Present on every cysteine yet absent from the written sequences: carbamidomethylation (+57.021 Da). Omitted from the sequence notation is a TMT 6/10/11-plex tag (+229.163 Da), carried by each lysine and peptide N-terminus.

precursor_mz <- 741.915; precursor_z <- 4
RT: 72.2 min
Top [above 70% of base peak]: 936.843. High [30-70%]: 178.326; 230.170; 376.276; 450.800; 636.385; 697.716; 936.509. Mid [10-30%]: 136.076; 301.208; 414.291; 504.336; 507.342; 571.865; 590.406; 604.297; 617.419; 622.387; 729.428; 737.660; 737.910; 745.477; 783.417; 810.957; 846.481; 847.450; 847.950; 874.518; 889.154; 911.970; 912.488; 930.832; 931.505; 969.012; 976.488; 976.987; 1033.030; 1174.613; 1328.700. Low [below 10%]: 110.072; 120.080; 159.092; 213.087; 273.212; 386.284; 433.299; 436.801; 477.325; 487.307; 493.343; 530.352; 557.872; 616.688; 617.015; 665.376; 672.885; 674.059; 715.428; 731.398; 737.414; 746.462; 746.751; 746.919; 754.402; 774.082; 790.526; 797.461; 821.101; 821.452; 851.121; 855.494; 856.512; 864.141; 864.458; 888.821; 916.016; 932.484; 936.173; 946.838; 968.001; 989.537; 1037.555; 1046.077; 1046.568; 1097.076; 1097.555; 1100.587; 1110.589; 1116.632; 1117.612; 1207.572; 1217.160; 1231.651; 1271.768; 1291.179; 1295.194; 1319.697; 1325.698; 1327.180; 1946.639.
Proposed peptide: AIKELEEWYARQDEQLQK
ID confidence: 0.99
Molecular formula: C125[13C]12H217N30[15N]3O39; Calculated mass: 2963.6325 Da; Intensity explained: 59%; Backbone bonds with an ion: 17 of 17; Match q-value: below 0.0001; Source protein: Clathrin light chain A (CLTA, P09496); Position in protein: 139-156; Taxon: Homo sapiens; Stretches of unproven order: none
Peak labels: imm(Y) at 136.076, imm(W) at 159.092, cleaved tag at 230.170, a1 at 273.212, b1 at 301.208, y1 at 376.276, b3 2+ at 386.284, b2 at 414.291, b4 2+ at 450.800, y2-NH3 at 487.307, y2 at 504.336, b5 2+ at 507.342, b6 2+ at 571.865, b11 3+ at 616.688, y3 at 617.419, b7 2+ at 636.385, y9 2+ at 672.885, b13 3+ at 697.716, b8 2+ at 729.428, prec-H2O 4+ at 737.414, prec-NH3 4+ at 737.660, prec-NH3 4+ isotope at 737.910, y4 at 745.477, y10 2+ at 754.402, b15 3+ at 783.417, b9 2+ at 810.957, b16 3+ at 821.101, b10 2+ at 846.481, y11 2+ at 847.450, y11 2+ isotope at 847.950, y16 3+ at 851.121, y5-H2O at 856.512, y5 at 874.518, y17 3+ at 888.821, y17 3+ isotope at 889.154, y12 2+ at 911.970, b11-NH3 2+ at 916.016, y13 2+ at 976.488, y13 2+ isotope at 976.987, y6 at 989.537, y14 2+ at 1033.030, b13-NH3 2+ at 1037.555, b13 2+ at 1046.077, y15 2+ at 1097.555, y7-NH3 at 1100.587, b14 2+ at 1110.589, y7 at 1117.612, b15 2+ at 1174.613, b7 at 1271.768, b17 2+ at 1295.194

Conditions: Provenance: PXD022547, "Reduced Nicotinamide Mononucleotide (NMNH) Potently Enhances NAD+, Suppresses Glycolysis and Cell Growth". The material is from Homo sapiens. The study tests whether reduced nicotinamide mononucleotide (NMNH) raises NAD+ and NADH more strongly than NMN and how it affects glycolysis, the TCA cycle and cell growth. Proteomics of human cultured cells treated with NMNH or control used TMT sixplex labelling, so each run holds a mix of conditions, apparently split into HPLC fractions. Conditions of this sample: material: cultured cells. Enzyme used for proteolysis: trypsin. Fragmentation was carried out by HCD, with Orbitrap Fusion Lumos as the instrument.